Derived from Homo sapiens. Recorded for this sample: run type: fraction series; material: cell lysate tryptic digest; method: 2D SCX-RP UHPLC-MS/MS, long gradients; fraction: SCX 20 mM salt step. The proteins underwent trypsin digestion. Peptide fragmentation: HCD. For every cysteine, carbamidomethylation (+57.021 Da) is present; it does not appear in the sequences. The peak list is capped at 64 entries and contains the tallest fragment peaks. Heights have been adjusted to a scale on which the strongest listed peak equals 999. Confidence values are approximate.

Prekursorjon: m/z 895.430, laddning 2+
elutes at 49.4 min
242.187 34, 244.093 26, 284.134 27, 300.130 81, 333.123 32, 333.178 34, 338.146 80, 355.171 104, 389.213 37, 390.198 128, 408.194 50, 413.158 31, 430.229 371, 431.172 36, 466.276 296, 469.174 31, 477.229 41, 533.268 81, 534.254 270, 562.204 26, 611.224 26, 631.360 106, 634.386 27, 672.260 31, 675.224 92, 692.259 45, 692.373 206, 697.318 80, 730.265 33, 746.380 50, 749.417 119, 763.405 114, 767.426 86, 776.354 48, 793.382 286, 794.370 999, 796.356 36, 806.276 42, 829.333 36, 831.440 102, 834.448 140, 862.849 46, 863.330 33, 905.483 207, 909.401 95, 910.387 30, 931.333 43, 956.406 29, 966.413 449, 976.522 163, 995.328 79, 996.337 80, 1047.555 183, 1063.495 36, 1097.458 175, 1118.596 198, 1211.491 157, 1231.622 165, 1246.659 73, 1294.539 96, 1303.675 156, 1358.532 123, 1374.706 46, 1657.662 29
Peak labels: 466.276 is y4 | 692.373 is y6 | 763.405 is y7 | 834.448 is y8 | 905.483 is y9 | 976.522 is y10 | 1047.555 is y11 | 1118.596 is y12 | 1246.659 is y14 | 1303.675 is y15 | 1374.706 is y16 | 672.260 is b8 | 956.406 is b12 | 746.380 is y7-NH3
Candidates:
* GDNQ[Deamidated]AGGAAAAAAAPEPPPR: 55%
* GDN[Deamidated]QAGGAAAAAAAPEPPPR: 40%
Species: Homo sapiens
Neutral mass: 1788.845 Da